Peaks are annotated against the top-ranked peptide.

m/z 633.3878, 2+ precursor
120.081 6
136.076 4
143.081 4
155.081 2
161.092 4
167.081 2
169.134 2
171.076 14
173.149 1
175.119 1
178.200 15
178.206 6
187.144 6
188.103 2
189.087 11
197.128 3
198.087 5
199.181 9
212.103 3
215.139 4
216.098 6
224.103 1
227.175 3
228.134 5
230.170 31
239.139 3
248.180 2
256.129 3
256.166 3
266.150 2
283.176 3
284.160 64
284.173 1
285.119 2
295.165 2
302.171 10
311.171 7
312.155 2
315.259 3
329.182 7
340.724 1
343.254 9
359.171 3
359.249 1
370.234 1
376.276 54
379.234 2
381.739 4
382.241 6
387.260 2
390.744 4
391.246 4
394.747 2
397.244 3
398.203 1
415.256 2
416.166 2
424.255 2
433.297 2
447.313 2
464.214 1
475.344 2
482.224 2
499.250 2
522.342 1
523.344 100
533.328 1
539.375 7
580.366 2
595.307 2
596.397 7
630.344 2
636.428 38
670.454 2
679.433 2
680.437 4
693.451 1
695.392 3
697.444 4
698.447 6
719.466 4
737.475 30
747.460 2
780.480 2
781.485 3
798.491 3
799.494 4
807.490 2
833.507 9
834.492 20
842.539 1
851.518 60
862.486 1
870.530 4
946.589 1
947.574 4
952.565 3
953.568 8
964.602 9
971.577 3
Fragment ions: [(523.344, "y_2"), (284.160, "b_3-H2O"), (851.518, "y_5"), (376.276, "y_1"), (636.428, "y_3"), (230.170, "whole tag"), (737.475, "y_4"), (834.492, "y_5-NH3"), (171.076, "b_2-H2O"), (189.087, "b_2"), (302.171, "b_3"), (964.602, "y_6"), (833.507, "y_5-H2O"), (199.181, "int. LI-CO"), (311.171, "int. INT-H2O"), (329.182, "int. INT"), (216.098, "int. NT"), (187.144, "int. TL-CO"), (120.081, "F immonium"), (228.134, "int. IN"), (198.087, "int. NT-H2O"), (215.139, "int. TL"), (161.092, "a_2"), (947.574, "y_6-NH3"), (719.466, "y_4-H2O"), (397.244, "b_4-H2O"), (197.128, "int. TL-H2O"), (227.175, "int. LI"), (188.103, "int. NT-CO"), (415.256, "b_4"), (387.260, "a_4"), (630.344, "b_6"), (946.589, "y_6-H2O"), (359.249, "y_1-NH3")]
Leading candidate: STLINTLFK[+229.1629] (0.99)
Molecular formula: C56[13C]4H101N12[15N]O16
Share of listed intensity explained: 73%
Bonds covered: 7 of 8
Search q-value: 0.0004
Protein match: Septin-9 (Septin9, Q80UG5)
Residues: 310-318
Precursor neutral mass: 1264.761 Da
Residues the ladder does not order: S1-T2

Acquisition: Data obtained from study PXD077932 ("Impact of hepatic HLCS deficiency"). This one is from Mus musculus. Sample details: run type: fraction series; material: liver; genotype: Hlcs floxed; time: 24 h fasted; tmt mix: eGFP-injected control and iCre-injected Hlcs liver knockout; fraction: 9. Protease used: trypsin. The peptide ions were fragmented by HCD; the mass spectrometer was Orbitrap Fusion Lumos.